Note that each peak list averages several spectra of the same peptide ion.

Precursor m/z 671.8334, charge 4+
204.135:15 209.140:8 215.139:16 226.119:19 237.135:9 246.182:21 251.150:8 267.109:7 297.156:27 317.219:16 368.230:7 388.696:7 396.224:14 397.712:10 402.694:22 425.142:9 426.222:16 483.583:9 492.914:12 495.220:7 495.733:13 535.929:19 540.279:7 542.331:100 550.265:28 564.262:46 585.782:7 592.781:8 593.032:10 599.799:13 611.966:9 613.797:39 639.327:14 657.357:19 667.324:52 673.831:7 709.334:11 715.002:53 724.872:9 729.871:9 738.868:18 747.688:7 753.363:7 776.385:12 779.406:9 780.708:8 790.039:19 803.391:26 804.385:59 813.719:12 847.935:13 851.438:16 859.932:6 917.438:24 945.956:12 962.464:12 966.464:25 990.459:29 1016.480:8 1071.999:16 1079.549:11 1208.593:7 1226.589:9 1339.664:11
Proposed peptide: RFEAYHWHVIHEIDGHDPQAVK
Probability correct: 0.99
Modifications: none
Explained intensity: 84%
Bonds covered: 15 of 21
Organism: Escherichia coli
Identified fragments: HV-CO internal = 209.140, PQ internal = 226.119, HV internal = 237.135, y2 = 246.182, IH internal = 251.150, HE internal = 267.109, PQA internal = 297.156, y3 = 317.219, PQAV internal = 396.224, y7 2+ = 397.712, b6 2+ = 402.694, DGHD internal = 425.142, y8 2+ = 426.222, b11 3+ = 492.914, HEID internal = 495.220, b7 2+ = 495.733, b12 3+ = 535.929, y10 2+ = 540.279, y5 = 542.331, b8 2+ = 564.262, b14 3+ = 611.966, b9 2+ = 613.797, a5 = 639.327, y6 = 657.357, b5 = 667.324, b17 3+ = 715.002, y13 2+ = 729.871, b11 2+ = 738.868, a6 = 776.385, y14 2+ = 779.406, b19 3+ = 790.039, b12 2+ = 803.391, b6 = 804.385, b20 3+ = 813.719, y15 2+ = 847.935, y8 = 851.438, b13 2+ = 859.932, b14 2+ = 917.438, b15 2+ = 945.956, a7 = 962.464, y9 = 966.464, b7 = 990.459, b17 2+ = 1071.999, y10 = 1079.549, y11 = 1208.593, b9 = 1226.589, b10 = 1339.664

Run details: This one is from Escherichia coli. MS/MS fragmentation: HCD.